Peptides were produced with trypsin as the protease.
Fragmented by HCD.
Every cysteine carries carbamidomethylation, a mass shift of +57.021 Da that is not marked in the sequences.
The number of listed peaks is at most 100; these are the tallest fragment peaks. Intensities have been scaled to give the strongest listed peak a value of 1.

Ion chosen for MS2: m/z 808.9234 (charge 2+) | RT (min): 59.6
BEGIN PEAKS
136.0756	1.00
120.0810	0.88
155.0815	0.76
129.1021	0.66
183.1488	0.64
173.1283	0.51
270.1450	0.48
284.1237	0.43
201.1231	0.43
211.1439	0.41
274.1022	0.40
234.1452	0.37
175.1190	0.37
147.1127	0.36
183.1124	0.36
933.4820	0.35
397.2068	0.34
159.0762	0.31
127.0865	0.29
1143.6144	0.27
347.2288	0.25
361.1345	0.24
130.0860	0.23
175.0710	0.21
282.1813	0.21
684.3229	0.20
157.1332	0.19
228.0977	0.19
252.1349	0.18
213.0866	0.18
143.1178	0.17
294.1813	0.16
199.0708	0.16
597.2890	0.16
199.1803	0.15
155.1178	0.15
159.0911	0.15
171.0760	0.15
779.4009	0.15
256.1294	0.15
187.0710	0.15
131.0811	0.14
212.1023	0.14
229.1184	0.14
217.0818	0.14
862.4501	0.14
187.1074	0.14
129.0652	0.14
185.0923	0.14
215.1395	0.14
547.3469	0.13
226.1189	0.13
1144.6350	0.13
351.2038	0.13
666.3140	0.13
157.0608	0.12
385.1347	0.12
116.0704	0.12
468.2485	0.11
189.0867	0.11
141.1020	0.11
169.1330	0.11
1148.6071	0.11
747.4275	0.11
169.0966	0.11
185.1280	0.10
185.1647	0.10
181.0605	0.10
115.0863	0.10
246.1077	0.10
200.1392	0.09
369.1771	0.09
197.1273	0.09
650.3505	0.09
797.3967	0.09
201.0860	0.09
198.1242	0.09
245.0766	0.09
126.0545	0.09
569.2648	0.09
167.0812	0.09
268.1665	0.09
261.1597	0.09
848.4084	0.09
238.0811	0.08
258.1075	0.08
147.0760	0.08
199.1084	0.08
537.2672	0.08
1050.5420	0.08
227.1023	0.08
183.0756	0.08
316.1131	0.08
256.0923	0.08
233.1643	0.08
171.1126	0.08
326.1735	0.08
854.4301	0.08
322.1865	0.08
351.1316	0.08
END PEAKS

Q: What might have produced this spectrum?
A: LSSADPIADAESIISK (99%)

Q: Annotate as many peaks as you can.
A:
147.11,y1
234.15,y2
347.23,y3
547.35,y5
747.43,y7
862.45,y8
933.48,y9
1143.61,y11
201.12,b2
129.10,y1-H2O
130.09,y1-NH3
183.11,b2-H2O
270.15,b3-H2O
173.13,a2
228.10,internal-SSA-H2O
246.11,internal-SSA
256.09,internal-SAD-H2O
258.11,internal-ADA
274.10,internal-SAD
282.18,internal-PIA
284.12,internal-ADP
316.11,internal-DAE
326.17,internal-DPI
361.13,internal-SSAD
397.21,internal-ADPI
468.25,internal-PIADA
597.29,internal-PIADAE

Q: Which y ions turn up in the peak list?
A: y1, y2, y3, y5, y7, y8, y9 and y11.

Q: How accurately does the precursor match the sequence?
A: That is an error of +1.1 ppm, since the calculated m/z is 808.9225.

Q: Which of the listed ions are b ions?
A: b2.